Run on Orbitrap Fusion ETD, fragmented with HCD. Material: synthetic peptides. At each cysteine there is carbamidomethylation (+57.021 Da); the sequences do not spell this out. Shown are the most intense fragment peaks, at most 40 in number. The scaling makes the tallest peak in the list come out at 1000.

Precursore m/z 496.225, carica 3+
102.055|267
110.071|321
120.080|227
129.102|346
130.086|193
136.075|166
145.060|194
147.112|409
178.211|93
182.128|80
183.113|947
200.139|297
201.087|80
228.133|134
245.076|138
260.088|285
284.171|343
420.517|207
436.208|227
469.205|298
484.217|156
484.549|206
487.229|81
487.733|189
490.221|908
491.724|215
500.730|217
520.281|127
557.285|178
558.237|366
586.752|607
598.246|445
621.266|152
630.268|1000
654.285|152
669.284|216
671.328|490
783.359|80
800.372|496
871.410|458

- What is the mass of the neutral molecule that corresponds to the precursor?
  1485.653 Da, i.e. (m/z − 1.00728) × 3.

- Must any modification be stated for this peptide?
  Nope.

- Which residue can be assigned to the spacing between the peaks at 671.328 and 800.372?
  The interval measures 129.044 and matches glutamate (E), residue mass 129.043.

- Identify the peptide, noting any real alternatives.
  {"QVSGDEAENCIHK": "high"}

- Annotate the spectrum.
  immonium E	102.055
immonium H	110.071
y1-H2O	129.102
y1-NH3	130.086
int. SG	145.060
y1	147.112
a2	200.139
int. EA	201.087
b2	228.133
int. DE	245.076
int. SGD	260.088
y2	284.171
y11(3+)	420.517
y7(2+)	436.208
b5-H2O	469.205
precursor-H2O(3+)	490.221
y8-H2O(2+)	491.724
y8(2+)	500.730
y4	557.285
y9(2+)	558.237
y10(2+)	586.752
b6-H2O	598.246
y11-H2O(2+)	621.266
y11(2+)	630.268
b7-H2O	669.284
y5	671.328
y6	800.372
y7	871.410